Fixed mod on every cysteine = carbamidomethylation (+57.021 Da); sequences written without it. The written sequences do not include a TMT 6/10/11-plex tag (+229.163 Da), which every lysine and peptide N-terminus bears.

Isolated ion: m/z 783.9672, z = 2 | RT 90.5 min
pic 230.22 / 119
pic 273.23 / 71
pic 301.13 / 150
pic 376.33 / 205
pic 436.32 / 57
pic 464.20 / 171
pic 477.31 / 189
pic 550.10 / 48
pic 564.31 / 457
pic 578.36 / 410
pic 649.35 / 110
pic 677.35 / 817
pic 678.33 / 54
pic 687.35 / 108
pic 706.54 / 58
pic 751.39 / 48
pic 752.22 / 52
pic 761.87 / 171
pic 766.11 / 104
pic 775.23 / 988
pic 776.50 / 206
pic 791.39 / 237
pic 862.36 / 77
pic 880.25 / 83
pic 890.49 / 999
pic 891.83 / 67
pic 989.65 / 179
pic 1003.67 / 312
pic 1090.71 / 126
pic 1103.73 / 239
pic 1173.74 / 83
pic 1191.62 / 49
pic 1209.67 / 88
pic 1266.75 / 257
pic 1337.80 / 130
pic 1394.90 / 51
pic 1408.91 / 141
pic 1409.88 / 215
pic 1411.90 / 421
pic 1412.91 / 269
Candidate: AYNVNVLSTK (confident)
PTMs: only the fixed ones
Molecular formula: C65[13C]8H121N15[15N]2O20
Calculated monoisotopic mass: 1565.9183 Da
Precursor error: +1.0 ppm
Intensity explained: 75%
Cleavages seen: 7 of 9
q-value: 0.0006
Measured neutral mass: 1565.920 Da
Stretches of unproven order: V4-N5, V6-L7
Annotation: [(890.49, "y6 or b6"), (775.23, "precursor-18^2+"), (677.35, "y4 or b4"), (564.31, "y3"), (578.36, "b3"), (1003.67, "b7"), (1266.75, "y9"), (1103.73, "y8"), (791.39, "b5"), (776.50, "y5"), (376.33, "y1"), (477.31, "y2"), (989.65, "y7"), (464.20, "b2"), (301.13, "b1"), (1090.71, "b8"), (649.35, "a4"), (1173.74, "b9-18"), (862.36, "a6"), (273.23, "a1"), (436.32, "a2"), (1191.62, "b9"), (550.10, "a3")]

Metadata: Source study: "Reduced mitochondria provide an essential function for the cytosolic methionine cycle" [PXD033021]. Taxon: Paratrimastix pyriformis. Sample details: material: cells; tmt channels: differential centrifugation subcellular fractions (LOPIT). Digestion enzyme: trypsin. Which instrument and fragmentation? Orbitrap Fusion and CID. MS2 resolution: low (0.5 m/z tolerance).